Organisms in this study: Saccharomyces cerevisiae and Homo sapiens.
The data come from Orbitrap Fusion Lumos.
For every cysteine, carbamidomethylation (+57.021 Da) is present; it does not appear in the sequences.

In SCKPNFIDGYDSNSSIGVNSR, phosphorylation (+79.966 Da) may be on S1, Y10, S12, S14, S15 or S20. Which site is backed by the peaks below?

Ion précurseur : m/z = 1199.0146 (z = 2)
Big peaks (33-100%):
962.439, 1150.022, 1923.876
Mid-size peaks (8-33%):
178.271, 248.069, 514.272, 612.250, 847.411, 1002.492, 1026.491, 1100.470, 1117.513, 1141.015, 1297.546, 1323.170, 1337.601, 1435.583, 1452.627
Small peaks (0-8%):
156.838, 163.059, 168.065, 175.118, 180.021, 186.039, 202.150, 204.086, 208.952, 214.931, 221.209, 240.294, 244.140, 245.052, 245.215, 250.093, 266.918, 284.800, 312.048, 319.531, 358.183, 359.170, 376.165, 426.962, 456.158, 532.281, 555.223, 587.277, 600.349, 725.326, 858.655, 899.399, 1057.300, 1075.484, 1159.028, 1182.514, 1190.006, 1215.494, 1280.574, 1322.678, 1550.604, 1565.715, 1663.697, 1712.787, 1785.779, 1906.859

The site turns out to be S20: SCKPNFIDGYDSNSSIGVNS[Phospho]R. The fragment evidence, y3 at 456.158, y5 at 612.250 and b16 at 1785.779, agrees with S20 but not with S15. What is seen for y3 at 456.158, y5 at 612.250 and b16 at 1785.779 fits S20 and does not fit S14. Ion evidence (y5 at 612.250, y8 at 899.399 and b16 at 1785.779) fits S20, not S12.

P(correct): 99%
Annotated peaks: {"175.118": "y1", "456.158": "y3", "555.223": "y4", "612.250": "y5", "725.326": "y6", "899.399": "y8", "1100.470": "y10", "1215.494": "y11", "1435.583": "y13", "1550.604": "y14", "1663.697": "y15", "1075.484": "y19 2+", "248.069": "b2", "376.165": "b3", "847.411": "b7", "962.439": "b8", "1182.514": "b10", "1297.546": "b11", "1785.779": "b16", "244.140": "y2-H3PO4", "358.183": "y3-H3PO4", "514.272": "y5-H3PO4", "1002.492": "y10-H3PO4", "1117.513": "y11-H3PO4", "1337.601": "y13-H3PO4", "1452.627": "y14-H3PO4", "1565.715": "y15-H3PO4", "1712.787": "y16-H3PO4", "1026.491": "y19-H3PO4 2+", "1923.876": "b18-H2O", "1150.022": "precursor-H3PO4 2+", "1190.006": "precursor-H2O 2+", "359.170": "internal-PNF", "587.277": "internal-PNFID"}